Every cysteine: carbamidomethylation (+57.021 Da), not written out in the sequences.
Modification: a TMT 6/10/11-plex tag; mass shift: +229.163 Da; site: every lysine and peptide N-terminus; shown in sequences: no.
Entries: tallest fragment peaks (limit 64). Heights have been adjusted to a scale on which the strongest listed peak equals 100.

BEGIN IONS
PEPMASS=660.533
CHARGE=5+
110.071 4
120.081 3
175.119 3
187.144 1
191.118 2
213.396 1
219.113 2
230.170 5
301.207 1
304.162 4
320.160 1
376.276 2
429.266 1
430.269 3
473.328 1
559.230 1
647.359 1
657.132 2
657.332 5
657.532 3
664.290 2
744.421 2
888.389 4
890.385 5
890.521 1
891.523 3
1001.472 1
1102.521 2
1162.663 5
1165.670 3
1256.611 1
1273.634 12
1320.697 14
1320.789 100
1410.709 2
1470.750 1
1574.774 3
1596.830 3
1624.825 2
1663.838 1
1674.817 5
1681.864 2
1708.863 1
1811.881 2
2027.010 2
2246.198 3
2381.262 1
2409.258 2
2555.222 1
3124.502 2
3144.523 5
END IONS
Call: SVGRDEREDITHTYKYPEGSSEER
Confidence in the match: 90%
Other candidates: none close
Formula: C134[13C]8H222N38[15N]2O50
Bonds covered: 10 of 23
From protein: Protein-glutamine gamma-glutamyltransferase 2 (TGM2, P21980)
Protein positions: 430-453
Order taken from the database: S1-D5, E6-D9, I10-T11, T13-Y14, P17-E18, G19-E22
Matched peaks: y1 at 175.119, y2 at 304.162, y6 at 664.290, y8 at 890.385, y10 at 1410.709, y12 at 1674.817, y13 at 1811.881, y19 at 2555.222, b5 at 744.421, b9 at 1273.634, b12 at 1624.825, b15 at 2246.198, b16 at 2409.258, b23 at 3124.502, b9-NH3 at 1256.611, b11-NH3 at 1470.750, a12 at 1596.830, a16 at 2381.262, p-NH3^5 at 657.132, H immonium at 110.071, tag ion at 230.170, p-NH3^5 iso1 at 657.332, p-NH3^5 iso2 at 657.532

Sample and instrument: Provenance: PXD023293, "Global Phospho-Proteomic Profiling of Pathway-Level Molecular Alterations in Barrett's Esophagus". The sample originates from Homo sapiens. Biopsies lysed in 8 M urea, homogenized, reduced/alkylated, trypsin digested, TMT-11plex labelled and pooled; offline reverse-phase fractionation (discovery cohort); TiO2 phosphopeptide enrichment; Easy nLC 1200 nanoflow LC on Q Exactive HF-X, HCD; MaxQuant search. Recorded for this sample: material: esophageal biopsy; multiplexed: Barrett's esophagus, paired adjacent normal and non-Barrett's control biopsies. Enzymatic digestion was performed using trypsin. Acquired on Q Exactive HF-X. Fragments with a clear isotope pattern were recalculated as singly charged ions.